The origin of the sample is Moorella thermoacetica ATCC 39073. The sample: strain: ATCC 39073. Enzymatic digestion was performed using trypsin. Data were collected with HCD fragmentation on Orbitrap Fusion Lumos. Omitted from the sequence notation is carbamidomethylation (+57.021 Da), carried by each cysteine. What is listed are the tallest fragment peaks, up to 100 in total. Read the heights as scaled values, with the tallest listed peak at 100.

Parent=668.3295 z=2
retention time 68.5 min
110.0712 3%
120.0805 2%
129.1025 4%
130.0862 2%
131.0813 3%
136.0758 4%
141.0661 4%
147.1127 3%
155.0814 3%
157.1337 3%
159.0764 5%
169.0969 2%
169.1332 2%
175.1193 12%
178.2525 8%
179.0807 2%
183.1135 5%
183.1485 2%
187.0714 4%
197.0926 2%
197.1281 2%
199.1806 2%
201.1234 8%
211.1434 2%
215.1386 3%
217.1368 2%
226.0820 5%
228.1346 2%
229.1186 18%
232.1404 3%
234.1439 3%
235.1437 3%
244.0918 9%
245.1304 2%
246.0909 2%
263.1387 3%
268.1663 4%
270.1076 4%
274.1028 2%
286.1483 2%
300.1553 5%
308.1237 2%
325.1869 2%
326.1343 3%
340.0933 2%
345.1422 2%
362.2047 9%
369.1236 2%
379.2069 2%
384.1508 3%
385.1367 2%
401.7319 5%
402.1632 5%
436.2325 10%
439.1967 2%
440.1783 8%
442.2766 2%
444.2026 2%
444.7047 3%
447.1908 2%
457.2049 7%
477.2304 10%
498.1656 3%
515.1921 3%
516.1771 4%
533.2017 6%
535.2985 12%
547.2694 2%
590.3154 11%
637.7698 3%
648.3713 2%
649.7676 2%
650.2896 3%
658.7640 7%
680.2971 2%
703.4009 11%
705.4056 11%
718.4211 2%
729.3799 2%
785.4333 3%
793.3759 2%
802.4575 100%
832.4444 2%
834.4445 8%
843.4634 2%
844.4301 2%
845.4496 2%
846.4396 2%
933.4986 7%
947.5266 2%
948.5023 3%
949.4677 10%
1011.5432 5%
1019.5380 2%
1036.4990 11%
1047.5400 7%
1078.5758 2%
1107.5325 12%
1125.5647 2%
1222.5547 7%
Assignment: LDASDMLIDGASK
ID confidence: 0.99
PTMs: none
Chemical formula: C55H94N14O22S
Calculated monoisotopic mass: 1334.6388 Da
Precursor mass error: +4.2 ppm
Matched intensity: 28%
Backbone bonds with an ion: 11 of 12
Protein match: Copper amine oxidase-like protein (Moth_2343, Q2RG10)
Protein positions: 494-506
Observed mass: 1334.644 Da
Residues the ladder does not order: G10-A11
What each peak is: y1-H2O+ 129.1025, y1-NH3+ 130.0862, y1+ 147.1127, a2+ 201.1234, b2+ 229.1186, y2+ 234.1439, int. DGA 244.0918, int. DAS 274.1028, b3+ 300.1553, y4+ 362.2047, int. SDML 447.1908, y5+ 477.2304, y6+ 590.3154, y7+ 703.4009, y8+ 834.4445, y9+ 949.4677, y10+ 1036.4990, y11+ 1107.5325, y12+ 1222.5547